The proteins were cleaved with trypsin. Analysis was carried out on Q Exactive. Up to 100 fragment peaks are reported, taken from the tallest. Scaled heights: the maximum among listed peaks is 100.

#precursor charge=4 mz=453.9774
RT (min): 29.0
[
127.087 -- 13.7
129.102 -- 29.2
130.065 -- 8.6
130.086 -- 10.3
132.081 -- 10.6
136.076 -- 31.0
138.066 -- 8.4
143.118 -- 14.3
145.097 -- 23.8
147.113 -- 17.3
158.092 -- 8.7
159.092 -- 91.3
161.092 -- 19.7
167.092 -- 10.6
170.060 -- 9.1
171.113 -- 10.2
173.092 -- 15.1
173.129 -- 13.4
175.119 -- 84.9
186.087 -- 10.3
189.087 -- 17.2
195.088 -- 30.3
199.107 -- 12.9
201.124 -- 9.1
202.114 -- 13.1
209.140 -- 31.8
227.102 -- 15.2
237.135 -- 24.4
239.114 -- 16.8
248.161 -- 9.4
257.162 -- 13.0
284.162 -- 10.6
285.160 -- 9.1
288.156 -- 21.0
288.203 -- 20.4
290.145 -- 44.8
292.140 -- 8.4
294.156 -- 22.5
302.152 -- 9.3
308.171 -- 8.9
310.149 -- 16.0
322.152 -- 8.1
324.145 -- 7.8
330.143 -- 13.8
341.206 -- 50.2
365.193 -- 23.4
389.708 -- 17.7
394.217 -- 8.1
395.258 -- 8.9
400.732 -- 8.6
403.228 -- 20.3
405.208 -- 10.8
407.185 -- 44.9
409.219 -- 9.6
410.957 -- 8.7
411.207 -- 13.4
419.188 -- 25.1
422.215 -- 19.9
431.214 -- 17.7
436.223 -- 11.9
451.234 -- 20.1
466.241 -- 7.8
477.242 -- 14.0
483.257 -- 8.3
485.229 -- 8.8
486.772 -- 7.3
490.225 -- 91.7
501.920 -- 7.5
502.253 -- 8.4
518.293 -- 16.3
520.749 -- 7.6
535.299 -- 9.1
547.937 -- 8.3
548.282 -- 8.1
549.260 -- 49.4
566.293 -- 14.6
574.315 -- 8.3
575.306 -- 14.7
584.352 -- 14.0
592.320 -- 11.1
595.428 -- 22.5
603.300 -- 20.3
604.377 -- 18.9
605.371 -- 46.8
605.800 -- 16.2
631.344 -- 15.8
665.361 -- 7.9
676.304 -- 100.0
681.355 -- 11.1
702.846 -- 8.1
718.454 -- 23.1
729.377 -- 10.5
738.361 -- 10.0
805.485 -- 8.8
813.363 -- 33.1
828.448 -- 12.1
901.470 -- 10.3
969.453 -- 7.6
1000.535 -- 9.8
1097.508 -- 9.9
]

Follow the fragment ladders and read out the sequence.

The precursor appears at m/z 453.9774 with charge 4+; its neutral mass is 1811.880 Da.

The y series goes from the C-terminus, and its starting value is water plus a proton (19.018):
y1 175.119: +156.101 = R
y2 290.145: +115.026 = D
y3 419.188: +129.043 = E
y4 490.225: +71.037 = A
y5 676.304: +186.079 = W
y6 813.363: +137.059 = H
y(n) 969.453: +156.090 = a mass that would fit R, or G + V
y(n) 1097.508: +128.055 = a mass that would fit Q, or A + G
MH+ exceeds the last y ion by 715.38, corresponding to a gap, left open

Starting from a proton (1.007), the b series reads from the N-terminus:
b2 173.092: +172.085 = a mass that would fit A + T
b3 310.149: +137.057 = H
b4 409.219: +99.070 = V
b5 466.241: +57.022 = G
b6 603.300: +137.059 = H
b(n) 901.470: +298.170 = a gap, left open
b(n) 1000.535: +99.065 = V

Joining the ladders at b 603.300 and y 1097.508: 113.09 = L/I
Joining the ladders at b 901.470 and y 969.453: 57.03 = G

Reading, N- to C-terminus: <172.085>HVGHL<128.055>GVHWAEDR (unresolved stretches are given as masses). Read L as L or I.

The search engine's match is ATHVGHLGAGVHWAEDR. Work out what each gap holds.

172.085 = AT (calculated 172.085)
128.055 = GA (calculated 128.059)
Whole peptide: calculated 1811.882 Da, measured 1811.880.

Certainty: almost certain, 99%
Matched peaks:
175.12: y1
290.15: y2
419.19: y3
490.23: y4
676.30: y5
813.36: y6
407.19: y6²⁺
969.45: y8
485.23: y8²⁺
520.75: y9²⁺
1097.51: y10
549.26: y10²⁺
605.80: y11²⁺
702.85: y13²⁺
501.92: y14³⁺
410.96: y15⁴⁺
173.09: b2
310.15: b3
409.22: b4
466.24: b5
603.30: b6
302.15: b6²⁺
901.47: b10
451.23: b10²⁺
1000.54: b11
158.09: y1-NH3
330.14: y5-NH3²⁺
292.14: b3-H2O
145.10: a2
575.31: a6
143.12: internal LG-CO
167.09: internal GH-CO
171.11: internal LG
186.09: internal GAG
195.09: internal GH
209.14: internal HV-CO
237.14: internal HV
239.11: internal TH
294.16: internal HVG
308.17: internal GHL
324.15: internal HW
365.19: internal GHLG
431.21: internal HVGH
159.09: W immonium
411.21: y15⁴⁺ iso1
502.25: y14³⁺ iso1